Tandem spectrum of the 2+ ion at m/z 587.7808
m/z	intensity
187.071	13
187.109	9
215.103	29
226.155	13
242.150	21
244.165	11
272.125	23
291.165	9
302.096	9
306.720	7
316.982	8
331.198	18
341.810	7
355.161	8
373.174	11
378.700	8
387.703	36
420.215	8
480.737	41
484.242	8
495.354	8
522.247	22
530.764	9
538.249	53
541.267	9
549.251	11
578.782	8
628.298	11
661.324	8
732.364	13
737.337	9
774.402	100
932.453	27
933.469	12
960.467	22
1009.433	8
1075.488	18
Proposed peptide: VDGEPKEEGSK
Est. probability: 99%
Modifications: none
Molecular formula: C48H79N13O21
Matched intensity: 68%
Backbone bonds with an ion: 7 of 10
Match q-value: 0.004
Neutral mass: 1173.547 Da
Residues the ladder does not order: P5-K6, G9-K11
Peak annotations:
mz,ion
187.07,internal GE
187.11,a2
215.10,b2
226.16,internal PK
272.13,b3
291.17,y3
302.10,internal DGE
378.70,y7-H2O++
387.70,y7++
420.22,y4
480.74,y9++
484.24,internal EPKE
538.25,y10++
549.25,y5
578.78,parent-H2O++
628.30,internal PKEEGS
737.34,b7-H2O
774.40,y7
960.47,y9
1075.49,y10

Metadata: The sample was obtained from Nicotiana benthamiana. Peptides were generated by digestion with trypsin. Spectra were recorded on Q Exactive using HCD fragmentation.